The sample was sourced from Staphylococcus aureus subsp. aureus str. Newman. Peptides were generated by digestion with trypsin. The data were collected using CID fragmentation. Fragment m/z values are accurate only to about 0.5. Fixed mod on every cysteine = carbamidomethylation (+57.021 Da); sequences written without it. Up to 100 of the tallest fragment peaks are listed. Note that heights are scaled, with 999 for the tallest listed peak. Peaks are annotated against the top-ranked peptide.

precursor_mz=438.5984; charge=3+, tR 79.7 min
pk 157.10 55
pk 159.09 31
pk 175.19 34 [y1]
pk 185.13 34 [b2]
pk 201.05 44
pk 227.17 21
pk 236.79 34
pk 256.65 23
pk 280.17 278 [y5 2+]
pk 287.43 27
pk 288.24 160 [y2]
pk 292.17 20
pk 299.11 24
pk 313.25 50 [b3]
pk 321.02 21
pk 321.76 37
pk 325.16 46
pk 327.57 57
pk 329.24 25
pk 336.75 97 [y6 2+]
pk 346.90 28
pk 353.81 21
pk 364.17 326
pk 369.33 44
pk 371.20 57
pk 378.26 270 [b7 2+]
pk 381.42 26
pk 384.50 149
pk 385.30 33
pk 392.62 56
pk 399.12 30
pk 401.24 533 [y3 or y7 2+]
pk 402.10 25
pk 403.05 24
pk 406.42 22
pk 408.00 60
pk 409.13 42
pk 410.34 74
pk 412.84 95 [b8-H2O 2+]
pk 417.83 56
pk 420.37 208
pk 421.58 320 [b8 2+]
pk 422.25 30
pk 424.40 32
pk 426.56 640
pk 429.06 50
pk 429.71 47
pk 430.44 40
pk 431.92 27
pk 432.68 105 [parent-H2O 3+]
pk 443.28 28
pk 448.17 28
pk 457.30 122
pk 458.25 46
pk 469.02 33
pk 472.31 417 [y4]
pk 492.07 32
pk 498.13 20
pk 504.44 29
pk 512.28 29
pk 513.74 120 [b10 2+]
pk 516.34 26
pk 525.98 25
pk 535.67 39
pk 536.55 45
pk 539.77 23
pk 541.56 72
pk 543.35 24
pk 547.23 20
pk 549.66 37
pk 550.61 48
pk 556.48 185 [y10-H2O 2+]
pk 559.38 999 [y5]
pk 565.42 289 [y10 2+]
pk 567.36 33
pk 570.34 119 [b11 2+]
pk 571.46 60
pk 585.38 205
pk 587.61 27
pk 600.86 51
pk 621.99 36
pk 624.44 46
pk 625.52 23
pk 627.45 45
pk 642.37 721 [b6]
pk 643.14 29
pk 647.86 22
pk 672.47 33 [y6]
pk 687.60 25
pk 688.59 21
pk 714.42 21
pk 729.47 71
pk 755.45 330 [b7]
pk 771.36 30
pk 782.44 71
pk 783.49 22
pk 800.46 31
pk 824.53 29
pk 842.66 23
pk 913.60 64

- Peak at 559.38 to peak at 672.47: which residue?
  A difference of 113.09 is observed; it matches leucine or isoleucine (L/I), residue mass 113.08.

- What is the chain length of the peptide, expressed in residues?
  A total of 12 residues.

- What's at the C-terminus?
  Arginine, written R.

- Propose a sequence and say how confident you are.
  AIKAEEISALLR (99%)

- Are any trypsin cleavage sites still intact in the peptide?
  Missed after K3; count 1.

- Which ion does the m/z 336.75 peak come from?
  It is y6 2+ at m/z 336.75: the last 6 residues (ISALLR), charge 2+.